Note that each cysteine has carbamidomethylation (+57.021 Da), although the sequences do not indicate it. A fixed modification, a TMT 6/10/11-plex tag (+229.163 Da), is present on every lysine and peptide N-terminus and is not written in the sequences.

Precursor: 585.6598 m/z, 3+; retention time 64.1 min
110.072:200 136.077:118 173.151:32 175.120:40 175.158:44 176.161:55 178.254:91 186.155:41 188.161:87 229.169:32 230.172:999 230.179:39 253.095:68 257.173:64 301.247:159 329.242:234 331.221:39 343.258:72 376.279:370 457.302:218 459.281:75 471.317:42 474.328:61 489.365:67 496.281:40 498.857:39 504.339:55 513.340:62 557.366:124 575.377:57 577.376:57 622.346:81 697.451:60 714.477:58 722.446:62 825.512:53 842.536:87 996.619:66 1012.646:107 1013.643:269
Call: TQYYNTEIHK (very likely, 95%)
Calculated monoisotopic mass: 1753.9405 Da | Precursor mass error: +9.7 ppm | Intensity explained: 44% | Taxon: Desulfitobacterium hafniense | Stretches of unproven order: Y4-I8
Annotation: 110.072 -> imm(H), 136.077 -> imm(Y), 230.172 -> tag ion, 257.173 -> y2^2+, 331.221 -> b1, 376.279 -> y1, 459.281 -> b2, 513.340 -> y2, 622.346 -> b3

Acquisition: organism=Desulfitobacterium hafniense DCB-2. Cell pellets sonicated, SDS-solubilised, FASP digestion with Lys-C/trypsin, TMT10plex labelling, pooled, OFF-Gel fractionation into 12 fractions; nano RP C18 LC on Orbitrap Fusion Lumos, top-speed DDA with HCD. Sample details: strain: DCB-2; material: cells; extract: OFF-Gel peptide fraction; fraction: 12. Cleaved with trypsin. Spectra were recorded on Orbitrap Fusion Lumos using HCD fragmentation.